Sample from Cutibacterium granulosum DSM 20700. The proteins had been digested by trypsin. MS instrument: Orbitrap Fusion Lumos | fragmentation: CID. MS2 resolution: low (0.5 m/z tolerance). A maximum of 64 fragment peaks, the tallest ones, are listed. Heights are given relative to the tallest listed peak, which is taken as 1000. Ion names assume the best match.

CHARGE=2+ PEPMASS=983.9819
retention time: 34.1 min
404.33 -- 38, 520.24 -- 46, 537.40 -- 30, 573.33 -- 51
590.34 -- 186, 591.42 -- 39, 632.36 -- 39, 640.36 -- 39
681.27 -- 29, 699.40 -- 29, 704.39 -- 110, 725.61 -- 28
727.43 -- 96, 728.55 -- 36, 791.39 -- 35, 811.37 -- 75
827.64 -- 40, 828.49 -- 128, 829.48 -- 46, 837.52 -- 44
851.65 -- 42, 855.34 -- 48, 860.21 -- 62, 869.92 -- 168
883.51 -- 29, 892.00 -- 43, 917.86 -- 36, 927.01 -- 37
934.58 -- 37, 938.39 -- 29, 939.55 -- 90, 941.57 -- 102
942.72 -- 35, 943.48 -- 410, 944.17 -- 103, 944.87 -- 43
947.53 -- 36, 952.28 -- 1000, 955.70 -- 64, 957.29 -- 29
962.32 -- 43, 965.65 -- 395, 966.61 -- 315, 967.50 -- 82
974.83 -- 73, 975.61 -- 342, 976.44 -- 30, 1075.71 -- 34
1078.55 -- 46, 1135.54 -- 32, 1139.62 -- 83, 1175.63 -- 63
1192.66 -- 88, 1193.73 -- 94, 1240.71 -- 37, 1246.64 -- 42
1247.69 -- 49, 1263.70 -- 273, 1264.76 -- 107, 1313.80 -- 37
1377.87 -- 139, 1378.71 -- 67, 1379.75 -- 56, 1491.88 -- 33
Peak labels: y(5) at 590.34; y(6) +H at 727.43; y(7) +T at 828.49; y(8) +L at 941.57; y(9) +H at 1078.55; y(10) +G at 1135.54; y(11) +G at 1192.66; y(12) +A at 1263.70; y(12)++ at 632.36; y(14) +LD at 1491.88; y(17)++ +GM[+15.9949]S at 892.00; b(7) at 704.39; b(12) at 1139.62; b(13) +T at 1240.71; b(14) +H at 1377.87; y(5)-NH3 at 573.33; y(7)-NH3 at 811.37; y(11)-NH3 at 1175.63; y(12)-NH3 at 1246.64; y(18)-H2O++ at 939.55; y(5) iso1 at 591.42; y(6) iso1 at 728.55; y(7) iso1 at 829.48; y(8) iso1 at 942.72; y(12) iso1 at 1264.76
Call: AIGM[+15.9949]SLDAGGHLTHGFRPN, very strong, 99%
Modifications: oxidation on M4 | Formula: C84H131N27O26S | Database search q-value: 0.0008 | Protein: Serine hydroxymethyltransferase (glyA, U1FBK2) | Protein positions: 167-185 | Termini: one end was not made by the enzyme | Order not shown by the fragments: A1-I2, G3-S5, L6-D7, G15-N19